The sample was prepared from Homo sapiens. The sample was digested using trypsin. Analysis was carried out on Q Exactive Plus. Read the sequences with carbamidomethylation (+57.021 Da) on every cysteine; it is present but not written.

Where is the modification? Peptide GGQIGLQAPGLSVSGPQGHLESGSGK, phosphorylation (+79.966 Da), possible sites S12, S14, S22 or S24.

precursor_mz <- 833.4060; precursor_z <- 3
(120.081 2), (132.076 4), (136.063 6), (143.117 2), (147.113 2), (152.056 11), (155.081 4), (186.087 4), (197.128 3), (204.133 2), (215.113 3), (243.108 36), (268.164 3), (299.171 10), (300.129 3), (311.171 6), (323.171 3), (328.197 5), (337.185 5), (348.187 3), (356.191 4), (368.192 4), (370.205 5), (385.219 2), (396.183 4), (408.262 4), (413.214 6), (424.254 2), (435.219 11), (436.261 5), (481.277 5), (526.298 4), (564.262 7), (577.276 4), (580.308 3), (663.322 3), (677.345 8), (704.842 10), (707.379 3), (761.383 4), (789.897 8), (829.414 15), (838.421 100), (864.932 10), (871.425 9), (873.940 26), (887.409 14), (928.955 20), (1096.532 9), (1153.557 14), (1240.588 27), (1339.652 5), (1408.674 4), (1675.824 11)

The answer is S12, corresponding to GGQIGLQAPGLS[Phospho]VSGPQGHLESGSGK. The ions y13 at 1240.588 and y14 at 1339.652 fit S12 and not S14. Compatible with y5 at 435.219, y12 at 1153.557 and y13 at 1240.588: S12. Not compatible: S22. The fragment evidence, y5 at 435.219, y12 at 1153.557 and y13 at 1240.588, agrees with S12 but not with S24.

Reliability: 0.99
Ion assignments:
- y1, 147.113
- int. PG, 155.081
- int. GQ, 186.087
- y2, 204.133
- a3, 215.113
- b3, 243.108
- int. PGL, 268.164
- int. GQI, 299.171
- a4, 328.197
- y4, 348.187
- b4, 356.191
- int. GLQA, 370.205
- a5, 385.219
- b5-NH3, 396.183
- b5, 413.214
- y5, 435.219
- b6, 526.298
- y6, 564.262
- y7, 677.345
- y15-H3PO4^2+, 704.842
- b8-H2O, 707.379
- y16-H3PO4^2+, 761.383
- y17-H3PO4^2+, 789.897
- y18-H3PO4^2+, 838.421
- y9, 871.425
- y19-H3PO4^2+, 873.940
- y18^2+, 887.409
- y11, 1096.532
- y12, 1153.557
- y13, 1240.588
- y14, 1339.652
- y15-H3PO4, 1408.674
- y18-H3PO4, 1675.824